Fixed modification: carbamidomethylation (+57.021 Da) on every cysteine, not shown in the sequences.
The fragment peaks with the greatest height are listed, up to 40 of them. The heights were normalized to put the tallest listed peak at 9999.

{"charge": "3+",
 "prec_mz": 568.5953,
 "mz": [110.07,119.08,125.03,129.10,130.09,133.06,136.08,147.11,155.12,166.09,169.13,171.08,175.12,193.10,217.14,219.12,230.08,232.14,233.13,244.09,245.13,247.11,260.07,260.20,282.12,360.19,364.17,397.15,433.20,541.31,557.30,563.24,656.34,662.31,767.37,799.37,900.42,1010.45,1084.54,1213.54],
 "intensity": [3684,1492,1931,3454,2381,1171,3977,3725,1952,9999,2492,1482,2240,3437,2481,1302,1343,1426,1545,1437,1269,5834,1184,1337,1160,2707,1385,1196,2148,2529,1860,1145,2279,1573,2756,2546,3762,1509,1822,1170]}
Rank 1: VM(+15.99)IMADQDQDGSHIK
Estimated probability: 99%
Modifications: oxidation on M2
Elemental formula: C69H114N20O26S2
Error: -0.8 ppm
Matched intensity: 41%
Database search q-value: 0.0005
Ions assigned:
110.07 immonium H
129.10 y1-H2O
130.09 y1-NH3
147.11 y1
219.12 a2
247.11 b2
260.20 y2
282.12 int(GSH)
360.19 b3
397.15 int(DGSH)
541.31 y5
563.24 y10-NH3²⁺
656.34 y6
767.37 y7-NH3
1010.45 y9-NH3
1213.54 y11

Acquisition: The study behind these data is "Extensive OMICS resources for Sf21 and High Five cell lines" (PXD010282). The study covers Spodoptera frugiperda and Trichoplusia ni. Sample conditions: strain: Sf21; material: cells; extract: tryptic peptides, high pH reversed-phase prefractionated; method: MaxQuant Andromeda peak list, HCD FTMS. Digestion protease: trypsin. Fragments with a clear isotope pattern were recalculated as singly charged ions.